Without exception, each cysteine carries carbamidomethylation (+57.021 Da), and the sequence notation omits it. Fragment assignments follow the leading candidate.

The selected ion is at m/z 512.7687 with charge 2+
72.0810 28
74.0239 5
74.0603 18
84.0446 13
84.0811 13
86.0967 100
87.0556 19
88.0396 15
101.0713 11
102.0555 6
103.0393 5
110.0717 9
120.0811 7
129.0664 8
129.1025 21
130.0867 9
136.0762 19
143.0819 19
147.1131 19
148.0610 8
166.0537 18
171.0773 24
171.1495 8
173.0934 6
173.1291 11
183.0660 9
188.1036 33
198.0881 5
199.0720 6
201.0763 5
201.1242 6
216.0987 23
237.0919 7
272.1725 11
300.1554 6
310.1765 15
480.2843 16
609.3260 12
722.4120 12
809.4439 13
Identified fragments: 147.1131 is y1 +K, 310.1765 is y2 +Y, 480.2843 is y4 +GL, 609.3260 is y5 +E, 722.4120 is y6 +L, 809.4439 is y7 +S, 216.0987 is b2 +NT, 129.1025 is y1-H2O, 130.0867 is y1-NH3, 198.0881 is b2-H2O, 199.0720 is b2-NH3, 87.0556 is a1, 188.1036 is a2, 173.1291 is internal-SL-CO, 201.1242 is internal-SL, 300.1554 is internal-LEG, 74.0603 is T immonium, 84.0446 is E-H2O immonium, 84.0811 is K-NH3 immonium, 86.0967 is L/I immonium, 102.0555 is E immonium, 136.0762 is Y immonium
Best candidate: NTSLEGLYK, probability 0.99
Elemental formula: C45H73N11O16
Calculated monoisotopic mass: 1023.5237 Da
Intensity explained: 66%
Backbone bonds with an ion: 6 of 8
Residues the ladder does not order: N1-T2, G6-L7

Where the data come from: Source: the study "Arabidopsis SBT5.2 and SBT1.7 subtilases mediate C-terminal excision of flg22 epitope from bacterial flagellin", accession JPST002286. Sample conditions: organism: Arabidopsis thaliana; strain: Columbia; material: submerged culture medium; genotype: wild type; medium: B5 liquid medium with 1% sucrose; extract: Lys-C/trypsin digest. Digestion protease: trypsin. Peptides were fragmented with HCD and the spectra were recorded on Q Exactive.